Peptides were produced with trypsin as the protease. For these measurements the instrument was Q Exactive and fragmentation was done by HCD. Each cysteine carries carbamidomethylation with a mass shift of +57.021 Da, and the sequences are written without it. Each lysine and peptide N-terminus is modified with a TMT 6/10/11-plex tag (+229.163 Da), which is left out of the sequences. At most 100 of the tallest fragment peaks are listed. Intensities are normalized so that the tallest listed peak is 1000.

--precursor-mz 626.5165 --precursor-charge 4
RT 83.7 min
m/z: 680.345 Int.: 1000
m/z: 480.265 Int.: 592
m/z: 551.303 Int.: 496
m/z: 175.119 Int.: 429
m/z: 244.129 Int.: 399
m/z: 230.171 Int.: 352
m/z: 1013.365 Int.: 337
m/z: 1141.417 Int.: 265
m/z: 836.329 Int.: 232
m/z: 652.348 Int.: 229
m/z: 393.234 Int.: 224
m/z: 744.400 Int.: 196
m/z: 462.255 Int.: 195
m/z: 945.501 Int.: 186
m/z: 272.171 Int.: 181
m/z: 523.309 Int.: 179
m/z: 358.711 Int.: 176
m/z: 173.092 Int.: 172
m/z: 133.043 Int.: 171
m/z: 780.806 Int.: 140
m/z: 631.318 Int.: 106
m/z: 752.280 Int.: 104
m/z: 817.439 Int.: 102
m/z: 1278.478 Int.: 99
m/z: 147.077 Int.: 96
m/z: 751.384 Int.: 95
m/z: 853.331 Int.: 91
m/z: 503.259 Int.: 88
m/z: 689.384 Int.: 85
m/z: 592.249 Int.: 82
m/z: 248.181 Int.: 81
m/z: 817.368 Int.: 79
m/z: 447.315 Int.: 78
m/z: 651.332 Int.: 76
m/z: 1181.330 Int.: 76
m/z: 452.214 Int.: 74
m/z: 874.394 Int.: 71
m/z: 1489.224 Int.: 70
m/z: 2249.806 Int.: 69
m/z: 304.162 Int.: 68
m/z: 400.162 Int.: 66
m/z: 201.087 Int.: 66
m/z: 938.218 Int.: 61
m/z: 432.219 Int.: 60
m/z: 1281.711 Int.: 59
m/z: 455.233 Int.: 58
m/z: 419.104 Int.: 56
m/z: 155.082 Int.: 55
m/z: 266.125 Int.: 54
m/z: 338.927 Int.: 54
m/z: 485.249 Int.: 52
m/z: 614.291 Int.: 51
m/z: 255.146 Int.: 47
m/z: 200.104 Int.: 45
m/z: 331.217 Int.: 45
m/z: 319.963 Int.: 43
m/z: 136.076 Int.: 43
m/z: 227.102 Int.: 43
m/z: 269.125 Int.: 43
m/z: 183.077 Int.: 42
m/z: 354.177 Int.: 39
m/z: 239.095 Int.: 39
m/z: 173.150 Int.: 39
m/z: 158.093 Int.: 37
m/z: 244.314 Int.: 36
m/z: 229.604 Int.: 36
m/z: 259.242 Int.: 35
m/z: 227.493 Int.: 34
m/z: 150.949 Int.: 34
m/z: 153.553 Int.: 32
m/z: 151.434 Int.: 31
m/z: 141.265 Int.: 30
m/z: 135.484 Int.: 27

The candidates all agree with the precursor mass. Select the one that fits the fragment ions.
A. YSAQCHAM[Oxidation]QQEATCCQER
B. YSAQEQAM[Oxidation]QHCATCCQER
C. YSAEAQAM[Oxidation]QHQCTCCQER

Choose C, YSAEAQAM[Oxidation]QHQCTCCQER. Counting the matched b and y ions gives 9 for A, 9 for B and 14 for C.

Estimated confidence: confident, 99%
Fragment matches: 133.043 [imm C(cam)], 136.076 [imm Y], 158.093 [y1-NH3], 173.092 [int AE-CO], 175.119 [y1], 183.077 [int AE-H2O], 200.104 [int AQ], 201.087 [int AE], 230.171 [cleaved tag], 266.125 [int QH], 304.162 [y2], 393.234 [b1], 432.219 [y3], 462.255 [b2-H2O], 480.265 [b2], 523.309 [a3], 551.303 [b3], 592.249 [y4], 652.348 [a4], 680.345 [b4], 751.384 [b5], 752.280 [y5], 853.331 [y6], 1013.365 [y7], 1141.417 [y8], 1278.478 [y9]